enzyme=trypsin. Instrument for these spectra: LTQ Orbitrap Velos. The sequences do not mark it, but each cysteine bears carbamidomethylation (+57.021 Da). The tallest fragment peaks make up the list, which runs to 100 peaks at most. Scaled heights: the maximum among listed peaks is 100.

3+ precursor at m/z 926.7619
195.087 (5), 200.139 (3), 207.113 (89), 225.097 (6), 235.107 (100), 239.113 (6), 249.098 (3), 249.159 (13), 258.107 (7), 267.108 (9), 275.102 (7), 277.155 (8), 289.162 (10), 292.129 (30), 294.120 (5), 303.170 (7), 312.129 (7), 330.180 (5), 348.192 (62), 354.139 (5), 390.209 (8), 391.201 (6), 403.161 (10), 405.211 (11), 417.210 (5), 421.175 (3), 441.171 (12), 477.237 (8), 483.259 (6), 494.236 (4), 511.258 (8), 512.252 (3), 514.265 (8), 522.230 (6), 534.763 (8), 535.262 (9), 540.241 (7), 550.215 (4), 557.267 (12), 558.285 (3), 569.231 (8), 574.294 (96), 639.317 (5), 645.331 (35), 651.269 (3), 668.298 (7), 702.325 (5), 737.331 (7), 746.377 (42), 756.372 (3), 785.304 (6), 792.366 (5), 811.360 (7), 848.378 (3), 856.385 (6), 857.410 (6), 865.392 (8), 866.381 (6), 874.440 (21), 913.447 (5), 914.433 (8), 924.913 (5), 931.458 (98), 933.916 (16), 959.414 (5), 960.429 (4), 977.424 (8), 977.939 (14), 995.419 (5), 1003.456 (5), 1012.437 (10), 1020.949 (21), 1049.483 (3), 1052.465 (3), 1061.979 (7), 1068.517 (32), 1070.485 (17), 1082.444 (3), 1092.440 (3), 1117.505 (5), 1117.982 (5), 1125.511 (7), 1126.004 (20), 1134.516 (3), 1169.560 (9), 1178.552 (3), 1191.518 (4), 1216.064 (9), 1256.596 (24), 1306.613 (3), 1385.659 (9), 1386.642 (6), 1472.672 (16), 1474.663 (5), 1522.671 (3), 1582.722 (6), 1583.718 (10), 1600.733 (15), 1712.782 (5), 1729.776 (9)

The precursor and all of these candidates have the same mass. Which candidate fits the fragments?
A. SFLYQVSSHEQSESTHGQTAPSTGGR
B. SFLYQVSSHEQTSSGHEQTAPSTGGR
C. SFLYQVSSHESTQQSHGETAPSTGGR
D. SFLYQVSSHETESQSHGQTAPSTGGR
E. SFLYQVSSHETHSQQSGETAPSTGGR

A = SFLYQVSSHEQSESTHGQTAPSTGGR. b and y ions matched in the spectrum: 28 for A, 23 for B, 21 for C, 24 for D and 20 for E.

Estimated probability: 99%
Peak annotations:
* 289.162 = y(3) +GGR
* 390.209 = y(4) +T
* 477.237 = y(5) +S
* 574.294 = y(6) +P
* 645.331 = y(7) +A
* 746.377 = y(8) +T
* 874.440 = y(9) +Q
* 931.458 = y(10) +G
* 1068.517 = y(11) +H
* 534.763 = y(11)++
* 1169.560 = y(12) +T
* 1256.596 = y(13) +S
* 1472.672 = y(15) +SE
* 1600.733 = y(16) +Q
* 1729.776 = y(17) +E
* 865.392 = y(17)++
* 933.916 = y(18)++ +H
* 977.424 = y(19)++ +S
* 1020.949 = y(20)++ +S
* 1070.485 = y(21)++ +V
* 1134.516 = y(22)++ +Q
* 235.107 = b(2) +SF
* 348.192 = b(3) +L
* 511.258 = b(4) +Y
* 639.317 = b(5) +Q
* 1178.552 = b(10)
* 1306.613 = b(11) +Q
* 1522.671 = b(13) +SE
* 557.267 = y(6)-NH3
* 857.410 = y(9)-NH3
* 913.447 = y(10)-H2O
* 914.433 = y(10)-NH3
* 1582.722 = y(16)-H2O
* 1583.718 = y(16)-NH3
* 792.366 = y(16)-NH3++
* 856.385 = y(17)-H2O++
* 924.913 = y(18)-H2O++
* 1012.437 = y(20)-NH3++
* 1061.979 = y(21)-NH3++
* 1125.511 = y(22)-H2O++
* 1126.004 = y(22)-NH3++
* 330.180 = b(3)-H2O
* 207.113 = a(2)
* 483.259 = a(4)
* 195.087 = internal-HG
* 225.097 = internal-SH
* 239.113 = internal-TH
* 249.098 = internal-HE-H2O
* 249.159 = internal-LY-CO
* 258.107 = internal-EQ
* 267.108 = internal-HE
* 277.155 = internal-LY
* 292.129 = internal-YQ
* 294.120 = internal-SSH-H2O
* 312.129 = internal-SSH
* 354.139 = internal-SHE
* 405.211 = internal-LYQ
* 441.171 = internal-SSHE
* 535.262 = y(11)++ iso1